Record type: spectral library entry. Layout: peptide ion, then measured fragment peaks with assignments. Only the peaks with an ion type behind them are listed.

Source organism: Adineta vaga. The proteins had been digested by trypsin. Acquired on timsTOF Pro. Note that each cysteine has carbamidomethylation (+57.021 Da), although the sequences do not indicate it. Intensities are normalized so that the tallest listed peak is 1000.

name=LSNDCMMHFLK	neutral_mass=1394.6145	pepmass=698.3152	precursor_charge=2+
m/z 398.217 y 246 annotation internal-HFL, m/z 400.150 y 205 annotation internal-MMH, m/z 407.263 y 192 annotation y3, m/z 416.175 y 318 annotation internal-MHF, m/z 423.119 y 125 annotation internal-CMM, m/z 430.191 y 172 annotation b4
m/z 541.239 y 300 annotation y8 2+, m/z 544.327 y 1000 annotation y4, m/z 547.219 y 190 annotation internal-MMHF, m/z 589.741 y 120 annotation y9-NH3 2+, m/z 590.214 y 183 annotation b5, m/z 598.258 y 713 annotation y9 2+
m/z 632.768 y 222 annotation y10-H2O 2+, m/z 641.773 y 779 annotation y10 2+, m/z 675.363 y 506 annotation y5, m/z 689.311 y 137 annotation precursor-H2O 2+, m/z 721.268 y 247 annotation b6, m/z 966.435 y 529 annotation y7
m/z 989.364 y 261 annotation b8, m/z 1081.466 y 293 annotation y8, m/z 1195.506 y 572 annotation y9, m/z 1282.546 y 182 annotation y10
Chance of being right: 99%